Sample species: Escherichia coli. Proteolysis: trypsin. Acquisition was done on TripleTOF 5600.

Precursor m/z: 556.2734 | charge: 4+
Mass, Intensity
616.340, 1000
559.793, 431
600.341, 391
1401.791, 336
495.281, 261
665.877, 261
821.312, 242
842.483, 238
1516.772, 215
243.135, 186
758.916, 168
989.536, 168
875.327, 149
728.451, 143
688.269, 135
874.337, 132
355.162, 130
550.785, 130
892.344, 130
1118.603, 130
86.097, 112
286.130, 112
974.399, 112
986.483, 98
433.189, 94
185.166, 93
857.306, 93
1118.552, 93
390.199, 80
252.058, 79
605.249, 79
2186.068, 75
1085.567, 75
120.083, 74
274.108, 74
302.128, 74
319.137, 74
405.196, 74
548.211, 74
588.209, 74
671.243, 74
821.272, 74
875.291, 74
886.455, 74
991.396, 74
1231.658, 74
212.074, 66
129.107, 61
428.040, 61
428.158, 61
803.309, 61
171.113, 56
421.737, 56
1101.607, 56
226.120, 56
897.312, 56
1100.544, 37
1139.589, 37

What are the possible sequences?
NNGFDGTDAVLEFNKPEQVK, 99%

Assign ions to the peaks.
* 600.341 = y5+
* 842.483 = y7+ +NK
* 421.737 = y7++
* 989.536 = y8+ +F
* 495.281 = y8++
* 1118.603 = y9+ +E
* 559.793 = y9++
* 1231.658 = y10+ +L
* 616.340 = y10++
* 665.877 = y11++ +V
* 1401.791 = y12+ +A
* 1516.772 = y13+ +D
* 758.916 = y13++
* 433.189 = b4+
* 548.211 = b5+ +D
* 821.312 = b8+ +GTD
* 892.344 = b9+ +A
* 991.396 = b10+ +V
* 243.135 = y4-H2O++
* 550.785 = y9-H2O++
* 886.455 = y16-H2O++
* 588.209 = b6-NH3+
* 688.269 = b7-H2O+
* 803.309 = b8-H2O+
* 874.337 = b9-H2O+
* 875.327 = b9-NH3+
* 974.399 = b10-NH3+
* 171.113 = internal-AV
* 355.162 = internal-PEQ
* 86.097 = immonium L/I
* 120.083 = immonium F

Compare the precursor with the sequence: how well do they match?
m/z (calc) = 556.2736; error = -0.3 ppm.

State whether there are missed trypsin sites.
None.